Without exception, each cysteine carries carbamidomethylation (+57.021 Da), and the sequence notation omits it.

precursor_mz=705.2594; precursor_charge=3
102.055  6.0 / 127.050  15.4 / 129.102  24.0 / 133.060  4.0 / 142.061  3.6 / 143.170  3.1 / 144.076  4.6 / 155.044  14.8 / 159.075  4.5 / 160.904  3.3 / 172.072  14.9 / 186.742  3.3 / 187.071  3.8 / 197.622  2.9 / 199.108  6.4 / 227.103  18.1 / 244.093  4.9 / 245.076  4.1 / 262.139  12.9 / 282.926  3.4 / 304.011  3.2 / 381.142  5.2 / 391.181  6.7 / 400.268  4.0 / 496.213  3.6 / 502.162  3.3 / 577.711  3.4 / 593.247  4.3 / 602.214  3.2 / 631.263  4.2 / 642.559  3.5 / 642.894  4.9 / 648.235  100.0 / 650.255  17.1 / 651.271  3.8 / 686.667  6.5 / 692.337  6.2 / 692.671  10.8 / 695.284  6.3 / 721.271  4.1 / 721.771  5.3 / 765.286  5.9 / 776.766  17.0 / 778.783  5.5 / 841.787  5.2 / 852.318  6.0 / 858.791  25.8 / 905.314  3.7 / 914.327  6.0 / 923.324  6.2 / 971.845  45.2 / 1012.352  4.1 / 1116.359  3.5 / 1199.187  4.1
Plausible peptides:
1. GNPECDGKEDCSDGSDEKD	99%
Modified residues: only the fixed ones
Theoretical neutral mass: 2112.7484 Da
Precursor error: +3.8 ppm
Share of listed intensity explained: 58%
Bonds covered: 12 of 18
Protein: Suppressor of tumorigenicity 14 protein (ST14, Q9Y5Y6)
Position in protein: 583-601
Taxon: Homo sapiens
Order not fixed by the main ion series: G1-N2, G7-D10, S15-D16, K18-D19
Peak identities:
102.055  6.0 [imm. E] / 127.050  15.4 [unassigned] / 129.102  24.0 [unassigned] / 133.060  4.0 [unassigned] / 142.061  3.6 [unassigned] / 143.170  3.1 [unassigned] / 144.076  4.6 [a2] / 155.044  14.8 [b2-NH3] / 159.075  4.5 [unassigned] / 160.904  3.3 [unassigned] / 172.072  14.9 [b2] / 186.742  3.3 [unassigned] / 187.071  3.8 [unassigned] / 197.622  2.9 [unassigned] / 199.108  6.4 [unassigned] / 227.103  18.1 [unassigned] / 244.093  4.9 [unassigned] / 245.076  4.1 [unassigned] / 262.139  12.9 [y2] / 282.926  3.4 [unassigned] / 304.011  3.2 [unassigned] / 381.142  5.2 [b4-NH3] / 391.181  6.7 [y3] / 400.268  4.0 [unassigned] / 496.213  3.6 [unassigned] / 502.162  3.3 [unassigned] / 577.711  3.4 [unassigned] / 593.247  4.3 [y5] / 602.214  3.2 [unassigned] / 631.263  4.2 [unassigned] / 642.559  3.5 [unassigned] / 642.894  4.9 [unassigned] / 648.235  100.0 [y17 3+] / 650.255  17.1 [y6] / 651.271  3.8 [unassigned] / 686.667  6.5 [unassigned] / 692.337  6.2 [unassigned] / 692.671  10.8 [unassigned] / 695.284  6.3 [unassigned] / 721.271  4.1 [y13 2+] / 721.771  5.3 [y13 2+ 13C] / 765.286  5.9 [y7] / 776.766  17.0 [unassigned] / 778.783  5.5 [y14 2+] / 841.787  5.2 [unassigned] / 852.318  6.0 [y8] / 858.791  25.8 [y15 2+] / 905.314  3.7 [unassigned] / 914.327  6.0 [unassigned] / 923.324  6.2 [y16 2+] / 971.845  45.2 [y17 2+] / 1012.352  4.1 [y9] / 1116.359  3.5 [unassigned] / 1199.187  4.1 [unassigned]

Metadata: Sample: Homo sapiens. Sample conditions: material: prostate tissue, FFPE radical prostatectomy; extract: whole cell protein extract, FASP digest; method: super-SILAC spike-in, SAX fractionation, Q Exactive. How were the ions fragmented? By HCD.